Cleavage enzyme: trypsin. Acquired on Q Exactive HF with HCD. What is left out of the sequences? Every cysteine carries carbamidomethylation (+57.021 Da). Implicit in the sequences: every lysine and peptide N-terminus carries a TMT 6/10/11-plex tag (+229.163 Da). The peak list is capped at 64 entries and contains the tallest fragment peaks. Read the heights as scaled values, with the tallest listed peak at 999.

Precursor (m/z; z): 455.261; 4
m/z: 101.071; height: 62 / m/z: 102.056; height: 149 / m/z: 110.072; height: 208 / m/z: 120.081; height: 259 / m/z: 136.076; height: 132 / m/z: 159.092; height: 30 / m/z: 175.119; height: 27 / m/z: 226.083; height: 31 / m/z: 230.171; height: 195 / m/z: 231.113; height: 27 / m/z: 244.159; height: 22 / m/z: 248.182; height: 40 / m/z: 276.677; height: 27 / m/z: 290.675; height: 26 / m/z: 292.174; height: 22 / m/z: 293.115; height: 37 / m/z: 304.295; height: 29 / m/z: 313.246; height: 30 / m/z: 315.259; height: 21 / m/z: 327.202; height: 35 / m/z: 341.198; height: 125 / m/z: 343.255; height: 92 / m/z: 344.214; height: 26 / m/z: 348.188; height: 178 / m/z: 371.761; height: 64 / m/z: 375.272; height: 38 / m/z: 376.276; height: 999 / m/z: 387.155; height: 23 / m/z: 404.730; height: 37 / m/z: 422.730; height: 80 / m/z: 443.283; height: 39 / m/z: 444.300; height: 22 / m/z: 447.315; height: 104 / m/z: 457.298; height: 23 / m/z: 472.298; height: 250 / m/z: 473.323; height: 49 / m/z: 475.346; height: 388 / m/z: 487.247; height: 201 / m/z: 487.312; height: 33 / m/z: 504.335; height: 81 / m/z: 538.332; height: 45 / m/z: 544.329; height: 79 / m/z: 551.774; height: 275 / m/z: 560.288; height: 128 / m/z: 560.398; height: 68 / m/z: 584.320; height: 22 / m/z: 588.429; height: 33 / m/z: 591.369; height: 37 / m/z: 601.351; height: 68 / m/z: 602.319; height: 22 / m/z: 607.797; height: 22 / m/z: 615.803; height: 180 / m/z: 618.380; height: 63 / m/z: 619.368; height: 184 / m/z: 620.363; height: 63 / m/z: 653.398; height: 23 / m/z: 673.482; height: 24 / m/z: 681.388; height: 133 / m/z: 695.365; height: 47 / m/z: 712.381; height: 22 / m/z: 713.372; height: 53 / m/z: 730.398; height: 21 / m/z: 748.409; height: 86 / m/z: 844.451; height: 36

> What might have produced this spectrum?
NISHYEEQLVK
P(correct): 0.99
Other possibilities: none

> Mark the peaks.
101.071 = imm(Q); 102.056 = imm(E); 110.072 = imm(H); 136.076 = imm(Y); 230.171 = whole tag; 293.115 = int(YE); 341.198 = b4++; 344.214 = b1; 376.276 = y1; 422.730 = b5++; 457.298 = b2; 475.346 = y2; 487.247 = b6++; 544.329 = b3; 551.774 = b7++; 588.429 = y3; 615.803 = b8++; 653.398 = a4; 681.388 = b4; 713.372 = b10-NH3++; 844.451 = b5

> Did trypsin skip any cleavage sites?
Zero missed sites.

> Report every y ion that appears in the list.
y1, y2 and y3.

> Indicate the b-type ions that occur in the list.
b1, b2, b3, b4, b5, b6, b7 and b8.